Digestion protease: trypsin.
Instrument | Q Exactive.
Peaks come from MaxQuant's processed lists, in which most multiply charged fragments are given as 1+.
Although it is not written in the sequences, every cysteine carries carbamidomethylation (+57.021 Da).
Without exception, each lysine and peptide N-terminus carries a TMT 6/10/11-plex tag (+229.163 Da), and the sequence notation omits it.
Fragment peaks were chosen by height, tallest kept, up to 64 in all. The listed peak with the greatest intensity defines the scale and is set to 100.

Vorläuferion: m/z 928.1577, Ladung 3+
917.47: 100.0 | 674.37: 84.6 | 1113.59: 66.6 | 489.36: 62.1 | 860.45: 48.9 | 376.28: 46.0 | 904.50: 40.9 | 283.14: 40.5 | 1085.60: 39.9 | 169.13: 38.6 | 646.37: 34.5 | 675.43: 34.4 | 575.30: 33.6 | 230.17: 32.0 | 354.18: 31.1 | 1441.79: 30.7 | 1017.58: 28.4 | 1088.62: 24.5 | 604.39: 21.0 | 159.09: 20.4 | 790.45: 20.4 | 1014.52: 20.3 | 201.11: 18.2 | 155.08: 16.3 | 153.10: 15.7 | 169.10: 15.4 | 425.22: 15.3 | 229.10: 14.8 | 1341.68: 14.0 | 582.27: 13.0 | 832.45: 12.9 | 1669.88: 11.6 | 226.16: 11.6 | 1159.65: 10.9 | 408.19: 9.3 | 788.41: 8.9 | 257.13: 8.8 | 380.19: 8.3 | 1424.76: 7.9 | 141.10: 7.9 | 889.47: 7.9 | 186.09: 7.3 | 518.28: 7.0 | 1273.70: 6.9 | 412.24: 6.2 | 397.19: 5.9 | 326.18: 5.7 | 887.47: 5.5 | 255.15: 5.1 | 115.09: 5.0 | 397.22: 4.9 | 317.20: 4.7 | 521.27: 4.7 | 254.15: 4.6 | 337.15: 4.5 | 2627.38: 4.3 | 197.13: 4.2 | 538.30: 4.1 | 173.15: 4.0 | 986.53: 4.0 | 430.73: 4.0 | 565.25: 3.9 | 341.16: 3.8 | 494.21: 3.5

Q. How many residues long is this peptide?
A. Peptide length = 24 residues.

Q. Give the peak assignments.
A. 376.28 is y1, 489.36 is y2, 604.39 is y3, 675.43 is y4, 790.45 is y5, 904.50 is y6, 1017.58 is y7, 1088.62 is y8, 1159.65 is y9, 1273.70 is y10, 1441.79 is y12, 1669.88 is y14, 317.20 is b1, 518.28 is b4, 575.30 is b5, 674.37 is b6, 860.45 is b7, 917.47 is b8, 1014.52 is b9, 1113.59 is b10, 1341.68 is b12, 887.47 is y6-NH3, 1424.76 is y12-NH3, 646.37 is a6, 832.45 is a7, 889.47 is a8, 986.53 is a9, 1085.60 is a10, 141.10 is int. PA-CO, 155.08 is int. GP, 169.10 is int. PA, 169.13 is int. PV-CO, 186.09 is int. AN, 197.13 is int. PV, 201.11 is int. PM-CO, 229.10 is int. PM, 254.15 is int. GPV, 257.13 is int. ANA, 283.14 is int. PAN, 341.16 is int. WGP, 354.18 is int. PANA, 397.19 is int. PMPA, 425.22 is int. PANAA, 538.30 is int. PANAAL, 582.27 is int. PMPANA, 159.09 is imm. W, 230.17 is tag ion

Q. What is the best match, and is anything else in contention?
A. SGGSGVWGPVPMPANAALNDADLK, confident

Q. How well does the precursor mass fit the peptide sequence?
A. m/z (calc) = 928.1581; error = -0.5 ppm.